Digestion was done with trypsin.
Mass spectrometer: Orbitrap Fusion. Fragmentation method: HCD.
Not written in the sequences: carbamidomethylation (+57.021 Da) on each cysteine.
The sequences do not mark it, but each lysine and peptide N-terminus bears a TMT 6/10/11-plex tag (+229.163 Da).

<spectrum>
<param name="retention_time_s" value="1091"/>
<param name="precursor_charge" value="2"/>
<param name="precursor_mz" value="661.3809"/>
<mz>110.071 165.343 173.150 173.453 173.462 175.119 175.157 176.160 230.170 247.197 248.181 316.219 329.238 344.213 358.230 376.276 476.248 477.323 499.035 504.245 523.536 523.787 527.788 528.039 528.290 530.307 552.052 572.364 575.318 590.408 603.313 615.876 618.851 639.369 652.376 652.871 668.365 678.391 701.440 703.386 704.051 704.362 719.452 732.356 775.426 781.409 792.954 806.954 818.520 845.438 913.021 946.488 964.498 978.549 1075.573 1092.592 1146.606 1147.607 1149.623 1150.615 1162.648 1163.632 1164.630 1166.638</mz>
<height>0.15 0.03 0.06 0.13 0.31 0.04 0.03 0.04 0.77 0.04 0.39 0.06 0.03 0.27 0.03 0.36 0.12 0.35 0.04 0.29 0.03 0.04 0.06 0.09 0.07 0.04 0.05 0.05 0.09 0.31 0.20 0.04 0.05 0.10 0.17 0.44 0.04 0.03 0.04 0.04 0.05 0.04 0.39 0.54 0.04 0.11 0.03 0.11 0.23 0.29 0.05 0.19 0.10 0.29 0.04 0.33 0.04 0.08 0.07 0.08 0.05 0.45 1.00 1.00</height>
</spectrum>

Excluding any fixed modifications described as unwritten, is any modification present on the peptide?
None.

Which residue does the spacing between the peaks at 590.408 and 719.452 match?
The separation is 129.044, consistent with glutamate (E) at residue mass 129.043.

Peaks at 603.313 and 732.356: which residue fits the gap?
Delta = 129.043; match: glutamate (E) (residue mass 129.043).

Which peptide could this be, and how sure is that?
NCVEITK
ID confidence: high, 99%

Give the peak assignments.
376.276 y1 | 477.323 y2 | 590.408 y3 | 719.452 y4 | 818.520 y5 | 978.549 y6 | 344.213 b1 | 504.245 b2 | 603.313 b3 | 732.356 b4 | 845.438 b5 | 946.488 b6 | 701.440 y4-H2O | 316.219 a1 | 476.248 a2 | 575.318 a3 | 704.362 a4 | 652.376 p-H2O^2 | 652.871 p-NH3^2 | 230.170 cleaved tag

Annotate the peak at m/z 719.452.
m/z 719.452, ion y4, the last 4 residues (EITK), charge 1+.